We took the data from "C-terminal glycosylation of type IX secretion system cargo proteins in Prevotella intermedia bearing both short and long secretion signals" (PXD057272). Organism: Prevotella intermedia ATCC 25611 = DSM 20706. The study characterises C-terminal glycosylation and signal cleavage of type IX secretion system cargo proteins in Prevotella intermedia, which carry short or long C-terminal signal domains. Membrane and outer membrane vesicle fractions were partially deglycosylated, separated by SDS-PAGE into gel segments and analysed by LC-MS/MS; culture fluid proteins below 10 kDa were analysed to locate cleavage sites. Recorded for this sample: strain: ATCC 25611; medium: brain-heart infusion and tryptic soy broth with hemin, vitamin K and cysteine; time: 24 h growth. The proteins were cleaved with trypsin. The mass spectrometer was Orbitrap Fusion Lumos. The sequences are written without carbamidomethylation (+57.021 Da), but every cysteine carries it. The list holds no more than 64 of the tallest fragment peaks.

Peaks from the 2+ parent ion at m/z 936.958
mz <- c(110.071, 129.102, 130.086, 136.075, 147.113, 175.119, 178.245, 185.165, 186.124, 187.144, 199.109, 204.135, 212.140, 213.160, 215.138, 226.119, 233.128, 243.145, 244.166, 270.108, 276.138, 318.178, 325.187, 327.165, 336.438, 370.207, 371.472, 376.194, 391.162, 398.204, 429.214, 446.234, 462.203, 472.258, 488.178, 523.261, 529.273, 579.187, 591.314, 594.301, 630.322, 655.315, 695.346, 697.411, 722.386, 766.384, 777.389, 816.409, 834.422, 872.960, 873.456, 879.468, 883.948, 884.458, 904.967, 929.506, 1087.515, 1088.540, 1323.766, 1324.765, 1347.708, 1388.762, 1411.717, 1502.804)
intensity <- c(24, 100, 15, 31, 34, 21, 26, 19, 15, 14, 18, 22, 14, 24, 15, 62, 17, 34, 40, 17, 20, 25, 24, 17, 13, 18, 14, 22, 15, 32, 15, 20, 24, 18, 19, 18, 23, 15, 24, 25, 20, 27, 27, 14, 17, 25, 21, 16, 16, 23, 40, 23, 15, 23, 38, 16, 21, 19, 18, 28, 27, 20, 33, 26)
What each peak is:
147.113  y1
204.135  y2
318.178  y3
446.234  y4
1087.515  y9
1411.717  y12
276.138  b2
391.162  b3
462.203  b4
129.102  y1-H2O
130.086  y1-NH3
186.124  y2-H2O
429.214  y4-NH3
529.273  y5-CH4SO
630.322  y6-CH4SO
777.389  y7-CH4SO
1347.708  y12-CH4SO
212.140  b2-CH4SO
327.165  b3-CH4SO
398.204  b4-CH4SO
722.386  b7-CH4SO
Leading candidate: KM[+15.9949]DAPQVFVFTM[+15.9949]QNGK
Match confidence: fairly confident, 90%
Monoisotopic mass: 1871.8910 Da; Intensity explained: 35%; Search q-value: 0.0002; Order not fixed by the main ion series: K1-M2, P5-V7, F8-M12